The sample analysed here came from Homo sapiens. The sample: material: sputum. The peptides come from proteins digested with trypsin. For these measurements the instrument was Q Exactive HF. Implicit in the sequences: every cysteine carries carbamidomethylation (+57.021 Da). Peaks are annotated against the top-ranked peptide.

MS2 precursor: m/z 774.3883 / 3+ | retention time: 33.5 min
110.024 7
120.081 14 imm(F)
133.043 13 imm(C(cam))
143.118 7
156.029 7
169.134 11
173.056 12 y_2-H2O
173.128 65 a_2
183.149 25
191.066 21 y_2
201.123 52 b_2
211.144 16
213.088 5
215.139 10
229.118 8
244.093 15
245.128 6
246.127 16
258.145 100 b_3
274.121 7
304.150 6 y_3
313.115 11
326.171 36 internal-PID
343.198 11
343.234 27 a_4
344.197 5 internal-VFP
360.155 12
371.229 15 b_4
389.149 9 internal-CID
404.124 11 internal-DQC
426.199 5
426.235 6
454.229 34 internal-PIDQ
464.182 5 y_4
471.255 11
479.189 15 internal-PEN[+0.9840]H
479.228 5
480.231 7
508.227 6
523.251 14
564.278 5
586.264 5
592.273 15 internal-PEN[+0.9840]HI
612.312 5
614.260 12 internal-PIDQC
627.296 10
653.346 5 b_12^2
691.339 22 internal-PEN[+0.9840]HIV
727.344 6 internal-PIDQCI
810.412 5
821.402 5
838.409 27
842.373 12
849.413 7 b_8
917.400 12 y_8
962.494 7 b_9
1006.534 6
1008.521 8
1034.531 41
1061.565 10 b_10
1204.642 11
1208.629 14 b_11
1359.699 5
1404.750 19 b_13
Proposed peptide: SLGLPEN[+0.9840]HIVFPVPIDQCIDG
Confidence: highly likely, 95%
Other contenders: none close
Calculated mass: 2320.1409 Da; Share of listed intensity explained: 60%; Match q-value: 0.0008; Species: Homo sapiens; Precursor neutral mass: 2320.143 Da; Order taken from the database: S1-L2, P5-H8, P14-Q17, D20-G21